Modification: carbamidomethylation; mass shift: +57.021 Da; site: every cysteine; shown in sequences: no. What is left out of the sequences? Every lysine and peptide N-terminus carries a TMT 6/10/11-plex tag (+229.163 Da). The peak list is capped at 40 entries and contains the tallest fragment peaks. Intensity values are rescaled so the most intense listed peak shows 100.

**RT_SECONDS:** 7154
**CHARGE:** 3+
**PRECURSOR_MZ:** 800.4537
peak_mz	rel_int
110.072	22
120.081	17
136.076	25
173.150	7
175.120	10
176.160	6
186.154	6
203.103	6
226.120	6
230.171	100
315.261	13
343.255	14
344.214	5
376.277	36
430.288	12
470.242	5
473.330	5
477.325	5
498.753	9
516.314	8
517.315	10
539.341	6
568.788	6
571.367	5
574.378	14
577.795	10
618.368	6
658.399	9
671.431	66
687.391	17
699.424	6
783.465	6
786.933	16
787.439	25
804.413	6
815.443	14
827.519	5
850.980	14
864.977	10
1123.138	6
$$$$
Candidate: ISVEEPSKEDGVPPTK - very high
Theoretical neutral mass: 2398.3564 Da; Precursor mass error: -7.1 ppm; Intensity explained: 59%; Cleavages seen: 10 of 15; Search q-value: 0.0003; Protein's organism: Saccharomyces cerevisiae; Precursor neutral mass: 2398.339 Da; Residues the ladder does not order: V3-E4, P6-D10
Identified fragments: y1 (376.277), y2 (477.325), y3 (574.378), y4 (671.431), y6 (827.519), b1 (343.255), b2 (430.288), b4 (658.399), b5 (787.439), b10^2+ (786.933), b11^2+ (815.443), b12^2+ (864.977), a1 (315.261), whole tag (230.171)

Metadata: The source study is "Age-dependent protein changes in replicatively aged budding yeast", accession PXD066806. The sample comes from Saccharomyces cerevisiae. Conditions of this sample: strain: BY4743 (diploid); material: isolated nuclei. Enzyme used for proteolysis: trypsin. MS used: Q Exactive.